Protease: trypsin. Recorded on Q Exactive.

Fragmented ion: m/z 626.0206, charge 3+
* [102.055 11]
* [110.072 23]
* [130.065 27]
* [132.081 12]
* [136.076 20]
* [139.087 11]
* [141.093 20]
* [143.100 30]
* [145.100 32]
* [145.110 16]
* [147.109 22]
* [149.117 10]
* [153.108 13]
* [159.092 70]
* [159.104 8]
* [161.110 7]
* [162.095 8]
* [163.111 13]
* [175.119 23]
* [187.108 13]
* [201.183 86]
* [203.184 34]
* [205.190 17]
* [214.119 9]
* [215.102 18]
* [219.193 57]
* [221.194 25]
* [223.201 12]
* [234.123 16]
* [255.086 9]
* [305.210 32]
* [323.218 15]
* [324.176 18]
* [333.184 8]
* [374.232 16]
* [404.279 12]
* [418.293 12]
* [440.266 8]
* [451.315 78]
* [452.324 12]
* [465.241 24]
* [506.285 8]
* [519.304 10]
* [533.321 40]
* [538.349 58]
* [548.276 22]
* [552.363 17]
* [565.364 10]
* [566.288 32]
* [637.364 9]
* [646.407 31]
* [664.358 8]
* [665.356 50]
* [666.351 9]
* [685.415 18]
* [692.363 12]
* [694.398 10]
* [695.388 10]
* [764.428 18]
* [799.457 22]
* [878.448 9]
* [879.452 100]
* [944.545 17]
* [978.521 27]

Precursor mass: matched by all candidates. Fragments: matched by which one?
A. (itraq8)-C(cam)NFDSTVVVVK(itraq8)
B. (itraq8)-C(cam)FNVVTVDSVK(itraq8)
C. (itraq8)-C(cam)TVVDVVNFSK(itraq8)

C, i.e. (itraq8)-C(cam)TVVDVVNFSK(itraq8).

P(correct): 0.99
Interpreted peaks:
- intact tag, 305.210
- y1, 451.315
- b1, 465.241
- y2, 538.349
- b2-H2O, 548.276
- b2, 566.288
- a3, 637.364
- b3, 665.356
- y3, 685.415
- b4, 764.428
- y4, 799.457
- b5, 879.452
- b6, 978.521